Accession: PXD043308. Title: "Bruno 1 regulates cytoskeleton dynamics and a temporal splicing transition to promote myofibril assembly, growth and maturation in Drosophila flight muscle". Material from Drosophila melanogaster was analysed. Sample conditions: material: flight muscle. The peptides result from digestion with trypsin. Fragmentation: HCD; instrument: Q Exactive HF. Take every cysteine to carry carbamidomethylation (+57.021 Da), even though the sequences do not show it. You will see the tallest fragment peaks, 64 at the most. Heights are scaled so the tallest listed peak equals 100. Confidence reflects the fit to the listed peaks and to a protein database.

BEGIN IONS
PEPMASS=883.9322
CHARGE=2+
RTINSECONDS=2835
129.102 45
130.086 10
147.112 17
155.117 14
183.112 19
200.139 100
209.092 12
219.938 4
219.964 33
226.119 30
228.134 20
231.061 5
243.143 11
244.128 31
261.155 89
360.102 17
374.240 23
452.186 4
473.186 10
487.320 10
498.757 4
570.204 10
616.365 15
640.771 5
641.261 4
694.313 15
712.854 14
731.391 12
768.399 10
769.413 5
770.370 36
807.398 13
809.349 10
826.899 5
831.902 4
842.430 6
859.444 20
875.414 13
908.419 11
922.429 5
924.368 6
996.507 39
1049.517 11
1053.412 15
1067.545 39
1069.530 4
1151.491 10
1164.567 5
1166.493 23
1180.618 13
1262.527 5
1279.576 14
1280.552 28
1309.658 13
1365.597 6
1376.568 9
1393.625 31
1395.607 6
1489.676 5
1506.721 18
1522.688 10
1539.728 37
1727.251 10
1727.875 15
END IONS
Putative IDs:
* NLN[+0.9840]DEIAHQDELINK (prob. 0.99)
PTMs: deamidation on N3
Chemical formula: C74H119N21O29
Backbone bonds with an ion: 14 of 14
Residues whose order the peaks leave open: none
Peak labels: y1-H2O at 129.102; y1-NH3 at 130.086; y1 at 147.112; a2 at 200.139; b2 at 228.134; internal N[+0.9840]D at 231.061; y2-H2O at 243.143; y2-NH3 at 244.128; y2 at 261.155; internal N[+0.9840]DE at 360.102; y3 at 374.240; internal AHQD at 452.186; internal LN[+0.9840]DE at 473.186; y4 at 487.320; y8^2 at 498.757; b5-NH3 at 570.204; y5 at 616.365; b11^2 at 640.771; y12^2 at 712.854; y6 at 731.391; y13^2 at 770.370; y14^2 at 826.899; y7-NH3 at 842.430; y7 at 859.444; p-NH3^2 at 875.414; b8 at 908.419; y8 at 996.507; y9 at 1067.545; b10 at 1151.491; y10 at 1180.618; b11-H2O at 1262.527; b11 at 1280.552; y11 at 1309.658; b12 at 1393.625; b13-NH3 at 1489.676; b13 at 1506.721; y13-NH3 at 1522.688; y13 at 1539.728